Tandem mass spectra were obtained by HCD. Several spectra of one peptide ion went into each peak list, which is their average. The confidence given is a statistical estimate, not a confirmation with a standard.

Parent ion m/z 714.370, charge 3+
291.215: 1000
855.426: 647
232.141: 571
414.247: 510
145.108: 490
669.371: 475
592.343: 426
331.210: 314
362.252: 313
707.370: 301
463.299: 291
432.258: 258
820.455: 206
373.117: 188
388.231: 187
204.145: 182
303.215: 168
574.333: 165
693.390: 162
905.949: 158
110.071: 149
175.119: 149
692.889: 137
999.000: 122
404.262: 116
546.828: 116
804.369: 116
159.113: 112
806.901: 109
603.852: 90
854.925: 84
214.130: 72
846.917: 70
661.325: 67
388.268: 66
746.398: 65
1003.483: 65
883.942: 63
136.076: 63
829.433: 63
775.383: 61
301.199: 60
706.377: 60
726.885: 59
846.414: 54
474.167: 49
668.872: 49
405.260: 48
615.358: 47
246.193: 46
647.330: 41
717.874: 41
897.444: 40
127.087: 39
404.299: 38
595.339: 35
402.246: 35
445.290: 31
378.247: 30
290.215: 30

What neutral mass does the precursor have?
2140.088 Da. Working: subtract the proton mass 1.00728 from the m/z, then multiply by 3.

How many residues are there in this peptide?
Number of residues: 15.

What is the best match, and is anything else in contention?
(itraq4)-SVTPC(cam)DMNK(itraq4)LDETAK(itraq4), firm, 99%

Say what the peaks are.
- 291.22: y1
- 362.25: y2
- 463.30: y3
- 592.34: y4
- 707.37: y5
- 820.46: y6
- 546.83: y7^2
- 603.85: y8^2
- 669.37: y9^2
- 726.89: y10^2
- 806.90: y11^2
- 855.43: y12^2
- 905.95: y13^2
- 232.14: b1
- 331.21: b2
- 432.26: b3
- 804.37: b6
- 661.33: b9^2
- 717.87: b10^2
- 775.38: b11^2
- 445.29: y3-H2O
- 574.33: y4-H2O
- 595.34: y8-NH3^2
- 846.41: y12-H2O^2
- 846.92: y12-NH3^2
- 897.44: y13-NH3^2
- 414.25: b3-H2O
- 204.15: a1
- 303.22: a2
- 404.26: a3
- 373.12: PC(cam)D internal
- 474.17: TPC(cam)D internal
- 615.36: NK(itraq4)LD internal
- 145.11: cleaved tag
- 405.26: a3+i

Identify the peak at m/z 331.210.
m/z 331.210 is labelled b2, which refers to the first 2 residues (SV), charge 1+.

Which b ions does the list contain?
b1, b2, b3, b6, b9, b10 and b11.

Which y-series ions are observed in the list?
y1, y2, y3, y4, y5, y6, y7, y8, y9, y10, y11, y12 and y13.

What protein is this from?
Glideosome-associated protein 45 (GAP45, Q8I5I8), residues 156 to 170.